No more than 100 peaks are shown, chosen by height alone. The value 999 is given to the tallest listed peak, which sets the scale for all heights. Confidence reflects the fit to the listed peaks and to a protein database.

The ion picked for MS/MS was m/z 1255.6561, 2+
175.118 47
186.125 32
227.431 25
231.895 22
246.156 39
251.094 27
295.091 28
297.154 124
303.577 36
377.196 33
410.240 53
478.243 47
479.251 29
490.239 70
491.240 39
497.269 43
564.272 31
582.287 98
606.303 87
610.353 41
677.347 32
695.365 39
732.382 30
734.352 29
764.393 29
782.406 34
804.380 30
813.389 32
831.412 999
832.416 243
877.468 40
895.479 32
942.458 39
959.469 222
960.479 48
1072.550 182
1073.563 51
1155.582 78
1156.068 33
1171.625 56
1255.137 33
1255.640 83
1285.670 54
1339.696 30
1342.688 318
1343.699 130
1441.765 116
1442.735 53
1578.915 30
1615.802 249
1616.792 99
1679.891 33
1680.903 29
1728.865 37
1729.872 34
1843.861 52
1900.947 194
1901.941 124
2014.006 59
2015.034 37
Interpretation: LSPAQLGDIC[Propionamide]VGNVLQPGAGATMAR - 0.90
Chemical formula: C106H180N32O34S2
Monoisotopic mass: 2509.2781 Da
Error: +7.8 ppm
Explained intensity: 87%
Cleavages seen: 19 of 24
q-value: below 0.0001
Source protein: Acetyl-CoA acyltransferase 1 (ACAA1, Q3ZC41)
Position in protein: 78-102
Measured neutral mass: 2509.298 Da
Stretches of unproven order: L1-S2, P3-Q5, G7-D8, G20-A21
Fragment assignments:
- 175.118: y1+
- 246.156: y2+
- 297.154: internal-PAQ
- 377.196: y3+
- 410.240: internal-PAQL
- 478.243: y4+
- 479.251: y4+ 13C
- 497.269: b5+
- 582.287: internal-PAQLGD
- 606.303: y6+
- 610.353: b6+
- 677.347: y7+
- 734.352: y8+
- 764.393: b8-H2O+
- 782.406: b8+
- 813.389: y9-H2O+
- 831.412: y9+
- 832.416: y9+ 13C
- 877.468: b9-H2O+
- 895.479: b9+
- 942.458: y10-NH3+
- 959.469: y10+
- 960.479: y10+ 13C
- 1072.550: y11+
- 1073.563: y11+ 13C
- 1155.582: y23++
- 1171.625: y12+
- 1255.640: prec++
- 1285.670: y13+
- 1342.688: y14+
- 1343.699: y14+ 13C
- 1441.765: y15+
- 1615.802: y16+
- 1616.792: y16+ 13C
- 1679.891: b16+
- 1680.903: b16+ 13C
- 1728.865: y17+
- 1729.872: y17+ 13C
- 1900.947: y19+
- 1901.941: y19+ 13C
- 2014.006: y20+
- 2015.034: b21-H2O+

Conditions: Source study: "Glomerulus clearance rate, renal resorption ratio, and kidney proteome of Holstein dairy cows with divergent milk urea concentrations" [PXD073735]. The sample comes from Bos taurus. Proteins were proteolysed with trypsin. Which instrument? Q Exactive HF.